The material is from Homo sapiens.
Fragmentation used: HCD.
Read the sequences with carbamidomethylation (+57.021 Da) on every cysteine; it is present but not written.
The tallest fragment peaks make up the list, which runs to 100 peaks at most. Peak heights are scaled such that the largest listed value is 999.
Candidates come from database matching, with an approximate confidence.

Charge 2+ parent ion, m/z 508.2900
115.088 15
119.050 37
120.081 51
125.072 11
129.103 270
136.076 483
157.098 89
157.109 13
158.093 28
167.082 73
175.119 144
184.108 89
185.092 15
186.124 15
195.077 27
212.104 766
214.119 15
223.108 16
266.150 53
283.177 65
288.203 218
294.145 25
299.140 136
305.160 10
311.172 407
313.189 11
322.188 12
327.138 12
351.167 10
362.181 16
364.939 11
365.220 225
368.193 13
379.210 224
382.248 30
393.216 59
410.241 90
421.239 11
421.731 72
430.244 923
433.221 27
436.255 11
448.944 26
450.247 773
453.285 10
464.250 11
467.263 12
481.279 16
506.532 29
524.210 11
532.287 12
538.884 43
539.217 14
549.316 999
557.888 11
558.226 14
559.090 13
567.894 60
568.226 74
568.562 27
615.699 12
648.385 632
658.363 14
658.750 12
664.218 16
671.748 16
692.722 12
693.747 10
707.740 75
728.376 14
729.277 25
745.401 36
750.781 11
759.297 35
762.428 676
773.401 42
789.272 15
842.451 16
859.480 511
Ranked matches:
  GVPNVVAGFR	0.99
Calculated monoisotopic mass: 1014.5611 Da
Bond coverage: 8 of 9
Observed mass: 1014.565 Da
Fragment annotation: 120.08 -> Imm-F, 129.10 -> a2, 157.10 -> b2, 157.11 -> y1-H2O, 158.09 -> y1-NH3, 175.12 -> y1, 184.11 -> PN-CO internal, 186.12 -> NV-CO internal, 212.10 -> PN internal, 214.12 -> NV internal, 305.16 -> y2-NH3, 311.17 -> VPN internal, 313.19 -> NVV internal, 322.19 -> y2, 351.17 -> b4-NH3, 362.18 -> y3-NH3, 368.19 -> b4, 379.21 -> y3, 410.24 -> VPNV internal, 421.73 -> y8-NH3(2+), 430.24 -> y8(2+), 433.22 -> y4-NH3, 450.25 -> y4, 467.26 -> b5, 481.28 -> PNVVA internal, 532.29 -> y5-NH3, 549.32 -> y5, 648.39 -> y6, 745.40 -> y7-NH3, 762.43 -> y7, 842.45 -> y8-NH3, 859.48 -> y8